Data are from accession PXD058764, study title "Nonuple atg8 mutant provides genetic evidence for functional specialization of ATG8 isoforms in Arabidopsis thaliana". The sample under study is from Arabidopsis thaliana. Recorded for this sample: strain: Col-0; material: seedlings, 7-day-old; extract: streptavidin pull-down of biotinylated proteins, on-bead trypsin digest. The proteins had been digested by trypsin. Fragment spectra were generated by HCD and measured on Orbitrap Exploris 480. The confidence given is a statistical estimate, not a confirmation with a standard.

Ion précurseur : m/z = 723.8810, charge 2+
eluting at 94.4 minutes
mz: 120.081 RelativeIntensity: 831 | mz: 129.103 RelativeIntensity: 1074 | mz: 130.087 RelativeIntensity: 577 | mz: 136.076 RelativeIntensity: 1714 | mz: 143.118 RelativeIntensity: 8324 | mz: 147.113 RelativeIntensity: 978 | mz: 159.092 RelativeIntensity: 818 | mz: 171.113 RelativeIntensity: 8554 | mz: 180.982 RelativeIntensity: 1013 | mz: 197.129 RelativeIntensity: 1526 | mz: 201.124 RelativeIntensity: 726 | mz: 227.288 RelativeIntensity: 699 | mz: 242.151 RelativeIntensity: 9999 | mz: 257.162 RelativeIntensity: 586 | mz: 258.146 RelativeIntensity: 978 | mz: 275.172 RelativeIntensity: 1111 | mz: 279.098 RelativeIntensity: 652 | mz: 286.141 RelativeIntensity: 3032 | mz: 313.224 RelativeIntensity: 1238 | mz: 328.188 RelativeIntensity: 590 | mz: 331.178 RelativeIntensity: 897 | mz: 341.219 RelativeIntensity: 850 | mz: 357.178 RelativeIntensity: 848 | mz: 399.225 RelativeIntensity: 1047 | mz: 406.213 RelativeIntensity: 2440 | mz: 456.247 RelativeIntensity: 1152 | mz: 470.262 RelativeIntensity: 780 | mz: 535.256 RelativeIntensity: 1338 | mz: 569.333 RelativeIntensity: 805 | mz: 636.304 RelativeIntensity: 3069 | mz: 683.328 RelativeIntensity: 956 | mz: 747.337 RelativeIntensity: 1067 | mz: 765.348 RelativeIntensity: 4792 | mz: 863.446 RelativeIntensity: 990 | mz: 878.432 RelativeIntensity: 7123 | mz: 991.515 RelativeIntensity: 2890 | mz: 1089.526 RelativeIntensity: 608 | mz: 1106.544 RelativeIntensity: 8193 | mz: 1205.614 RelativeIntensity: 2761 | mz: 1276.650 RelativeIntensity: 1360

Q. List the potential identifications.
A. GLAVDIIETEMQK [high, 99%]

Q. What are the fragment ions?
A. y1-H2O+ (129.103) | y1-NH3+ (130.087) | a2+ (143.118) | y1+ (147.113) | b2+ (171.113) | b3+ (242.151) | y2-H2O+ (257.162) | y2-NH3+ (258.146) | y2+ (275.172) | internal AVD (286.141) | a4+ (313.224) | internal VDI (328.188) | b4+ (341.219) | internal LAVD (399.225) | y3+ (406.213) | b5+ (456.247) | y4+ (535.256) | b6+ (569.333) | y5+ (636.304) | y6-H2O+ (747.337) | y6+ (765.348) | y7+ (878.432) | y8+ (991.515) | y9-NH3+ (1089.526) | y9+ (1106.544) | y10+ (1205.614) | y11+ (1276.650)

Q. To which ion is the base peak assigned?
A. The signal at m/z 242.151 is annotated b3+: the first 3 residues (GLA), charge 1+.